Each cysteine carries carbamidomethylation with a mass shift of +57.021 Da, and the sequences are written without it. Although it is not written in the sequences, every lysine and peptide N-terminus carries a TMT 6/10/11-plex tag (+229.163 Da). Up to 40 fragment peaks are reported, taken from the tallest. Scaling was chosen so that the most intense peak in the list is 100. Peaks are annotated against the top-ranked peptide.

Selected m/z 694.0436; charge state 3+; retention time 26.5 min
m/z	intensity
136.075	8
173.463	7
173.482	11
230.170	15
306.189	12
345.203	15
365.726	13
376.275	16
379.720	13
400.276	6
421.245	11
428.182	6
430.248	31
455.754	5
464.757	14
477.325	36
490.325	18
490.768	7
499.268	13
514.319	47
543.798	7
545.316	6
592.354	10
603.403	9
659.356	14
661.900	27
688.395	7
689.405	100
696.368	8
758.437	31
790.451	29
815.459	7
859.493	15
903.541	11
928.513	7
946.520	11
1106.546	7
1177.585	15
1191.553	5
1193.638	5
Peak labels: y1 at 376.275 | y2 at 477.325 | y3 at 592.354 | y4 at 689.405 | y4(2+) at 345.203 | y5 at 790.451 | y6 at 903.541 | b2 at 400.276 | b3 at 514.319 | b5 at 758.437 | b6 at 859.493 | b7 at 946.520 | b8 at 1106.546 | b9 at 1177.585 | b7-18 at 928.513 | whole tag at 230.170
Assignment: AVNPFTSCALTPDTK - 0.99
PTMs: only the fixed ones | Theoretical neutral mass: 2079.1076 Da | Share of listed intensity explained: 58% | Observed mass: 2079.109 Da | Stretches of unproven order: A1-V2, P4-F5

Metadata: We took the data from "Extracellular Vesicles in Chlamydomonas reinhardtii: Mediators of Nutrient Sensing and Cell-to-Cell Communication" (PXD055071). The origin of the sample is Chlamydomonas reinhardtii. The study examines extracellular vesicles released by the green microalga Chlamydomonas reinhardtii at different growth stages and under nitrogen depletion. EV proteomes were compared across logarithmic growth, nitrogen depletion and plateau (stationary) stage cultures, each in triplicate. Recorded for this sample: material: extracellular vesicles from culture medium. Peptides were generated by digestion with trypsin. MS/MS on Orbitrap Fusion, fragmentation by HCD.